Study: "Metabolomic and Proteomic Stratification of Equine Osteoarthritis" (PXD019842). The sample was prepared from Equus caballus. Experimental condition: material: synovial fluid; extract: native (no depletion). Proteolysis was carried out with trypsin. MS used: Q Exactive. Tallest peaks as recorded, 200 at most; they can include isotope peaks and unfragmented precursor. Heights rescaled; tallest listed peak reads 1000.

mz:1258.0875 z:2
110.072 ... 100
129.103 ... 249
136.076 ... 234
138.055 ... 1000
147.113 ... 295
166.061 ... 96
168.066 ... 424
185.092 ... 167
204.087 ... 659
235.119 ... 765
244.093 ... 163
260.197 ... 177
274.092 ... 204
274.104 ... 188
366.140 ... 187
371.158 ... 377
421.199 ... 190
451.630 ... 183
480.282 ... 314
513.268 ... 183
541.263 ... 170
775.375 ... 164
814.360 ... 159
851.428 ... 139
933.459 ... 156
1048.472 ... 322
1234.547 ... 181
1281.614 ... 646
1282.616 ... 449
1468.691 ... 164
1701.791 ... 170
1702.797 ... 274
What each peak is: y1 +K (147.113), y2 +L (260.197), y4 +GY (480.282), y7 +QNE (851.428), y11 (1281.614), y14 +PHW (1701.791), b3 +TGD (274.104), b4 +P (371.158), b9 (814.360), b11 +PH (1048.472), b12 +W (1234.547), y1-H2O (129.103), int(GEG) (244.093), int(PHW) (421.199), int(PSGEGL) (541.263), imm(H) (110.072), imm(Y) (136.076), y11 iso1 (1282.616), y14 iso1 (1702.797)
Potential peptides:
  TGDPSGEGLPHWPAFDQNEGYLK, 90%
Calculated monoisotopic mass: 2514.1452 Da | Precursor mass error: +6.1 ppm | Intensity explained: 52% | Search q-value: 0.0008 | Species: Equus caballus | Measured neutral mass: 2514.160 Da | Order not fixed by the main ion series: T1-D3, S5-L9, P10-H11, P13-D16, Q17-E19, G20-Y21